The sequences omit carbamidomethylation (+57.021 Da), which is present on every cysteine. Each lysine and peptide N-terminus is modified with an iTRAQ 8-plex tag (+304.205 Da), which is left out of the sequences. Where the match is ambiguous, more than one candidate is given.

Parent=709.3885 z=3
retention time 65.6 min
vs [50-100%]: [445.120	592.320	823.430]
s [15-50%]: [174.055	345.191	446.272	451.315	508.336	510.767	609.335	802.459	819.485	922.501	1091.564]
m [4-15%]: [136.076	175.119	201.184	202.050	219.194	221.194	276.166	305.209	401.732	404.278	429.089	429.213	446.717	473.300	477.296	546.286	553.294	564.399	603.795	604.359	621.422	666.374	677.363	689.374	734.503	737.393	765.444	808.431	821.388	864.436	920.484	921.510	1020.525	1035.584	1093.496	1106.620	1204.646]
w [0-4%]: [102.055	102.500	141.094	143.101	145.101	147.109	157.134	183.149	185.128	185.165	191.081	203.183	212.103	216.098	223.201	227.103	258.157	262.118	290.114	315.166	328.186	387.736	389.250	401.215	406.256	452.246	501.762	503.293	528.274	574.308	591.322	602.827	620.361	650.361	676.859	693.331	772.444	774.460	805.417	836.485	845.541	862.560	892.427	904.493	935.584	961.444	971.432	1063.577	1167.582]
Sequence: TADPLW(+31.99)ALVDVYGLTR (0.90)
Mods: dioxidation on W6; Error: +3.5 ppm; Explained intensity: 41%; Cleavages seen: 14 of 15; Protein: E3 ubiquitin-protein ligase NEURL1 (Neurl1, A0A8I5ZN22); Order not fixed by the main ion series: D10-V11
Annotation: Imm-Y = 136.076, y(1) = 175.119, y(2)-H2O = 258.157, y(2) = 276.166, cleaved tag = 305.209, int LVD = 328.186, y(3) = 389.250, b(1) = 406.256, int PLW(+31.99) = 429.213, y(4) = 446.272, b(2) = 477.296, b(3)-H2O = 574.308, y(5)-H2O = 591.322, b(3) = 592.320, y(5) = 609.335, b(4) = 689.374, a(5) = 774.460, b(5) = 802.459, y(7)-H2O = 805.417, y(7) = 823.430, y(8)-H2O = 904.493, y(8) = 922.501, b(6) = 1020.525, y(9) = 1035.584, parent^2+ = 1063.577, b(7) = 1091.564, y(10) = 1106.620, b(8) = 1204.646

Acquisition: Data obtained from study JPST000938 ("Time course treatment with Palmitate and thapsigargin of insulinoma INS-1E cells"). Origin (species): Rattus rattus. Conditions of this sample: material: INS-1E insulinoma cells; strain: INS-1E. For digestion, trypsin was used. The fragmentation method was HCD, and the measurements were made on LTQ Orbitrap Velos.